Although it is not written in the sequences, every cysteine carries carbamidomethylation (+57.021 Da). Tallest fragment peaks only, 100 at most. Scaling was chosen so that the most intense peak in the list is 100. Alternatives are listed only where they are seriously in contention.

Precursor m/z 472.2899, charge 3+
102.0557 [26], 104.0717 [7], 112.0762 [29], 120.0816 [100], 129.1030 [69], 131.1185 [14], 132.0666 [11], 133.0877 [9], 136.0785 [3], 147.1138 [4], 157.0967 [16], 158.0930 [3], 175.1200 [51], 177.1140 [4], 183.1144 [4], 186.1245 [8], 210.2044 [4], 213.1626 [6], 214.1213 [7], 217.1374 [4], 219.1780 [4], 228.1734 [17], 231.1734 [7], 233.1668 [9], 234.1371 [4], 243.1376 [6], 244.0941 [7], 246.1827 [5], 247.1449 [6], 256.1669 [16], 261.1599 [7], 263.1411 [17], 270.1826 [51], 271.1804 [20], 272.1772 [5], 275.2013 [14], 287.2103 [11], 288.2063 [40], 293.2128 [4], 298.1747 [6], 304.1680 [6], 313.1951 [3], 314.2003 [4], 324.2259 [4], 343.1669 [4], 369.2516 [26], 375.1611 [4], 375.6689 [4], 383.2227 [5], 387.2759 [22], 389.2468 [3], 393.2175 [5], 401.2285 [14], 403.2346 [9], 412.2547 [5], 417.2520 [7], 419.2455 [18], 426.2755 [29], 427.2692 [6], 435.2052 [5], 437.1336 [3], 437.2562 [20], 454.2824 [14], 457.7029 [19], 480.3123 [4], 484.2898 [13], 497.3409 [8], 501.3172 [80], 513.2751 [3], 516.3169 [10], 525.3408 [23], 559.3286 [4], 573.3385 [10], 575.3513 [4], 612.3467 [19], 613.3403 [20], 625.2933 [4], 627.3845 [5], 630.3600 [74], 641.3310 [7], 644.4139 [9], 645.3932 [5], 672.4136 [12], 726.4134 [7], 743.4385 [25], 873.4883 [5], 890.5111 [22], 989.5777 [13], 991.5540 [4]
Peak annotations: 175.1200 [y1+], 288.2063 [y2+], 387.2759 [y3+], 501.3172 [y4+], 630.3600 [y5+], 743.4385 [y6+], 890.5111 [y7+], 989.5777 [y8+], 573.3385 [y9++], 157.0967 [b2+], 270.1826 [b3+], 426.2755 [b4+], 525.3408 [b5+], 672.4136 [b6+], 158.0930 [y1-NH3+], 271.1804 [y2-NH3+], 484.2898 [y4-NH3+], 612.3467 [y5-H2O+], 613.3403 [y5-NH3+], 726.4134 [y6-NH3+], 873.4883 [y7-NH3+], 129.1030 [a2+], 644.4139 [a6+], 186.1245 [NV-CO internal], 213.1626 [VL internal], 214.1213 [NV internal], 228.1734 [K(+27.99)V-CO internal], 233.1668 [FL-CO internal], 244.0941 [EN internal], 247.1449 [VF internal], 256.1669 [K(+27.99)V internal], 261.1599 [FL internal], 369.2516 [VLK(+27.99) internal], 403.2346 [K(+27.99)VF internal], 516.3169 [LK(+27.99)VF internal], 102.0557 [imm. E], 120.0816 [imm. F]
Putative peptide: GVLK(+27.99)VFLENVIR (prob. 0.90)
Monoisotopic mass: 1413.8344 Da | Share of listed intensity explained: 70% | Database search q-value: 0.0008 | Precursor neutral mass: 1413.848 Da | Residues whose order the peaks leave open: G1-V2

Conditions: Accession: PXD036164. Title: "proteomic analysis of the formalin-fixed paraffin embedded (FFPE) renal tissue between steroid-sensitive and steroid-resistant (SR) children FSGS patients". Biological source: Homo sapiens. Experimental condition: material: kidney biopsy, formalin-fixed paraffin-embedded; clinical group: focal segmental glomerulosclerosis (children). Digested with trypsin. Fragmentation by HCD; spectra measured on Q Exactive HF.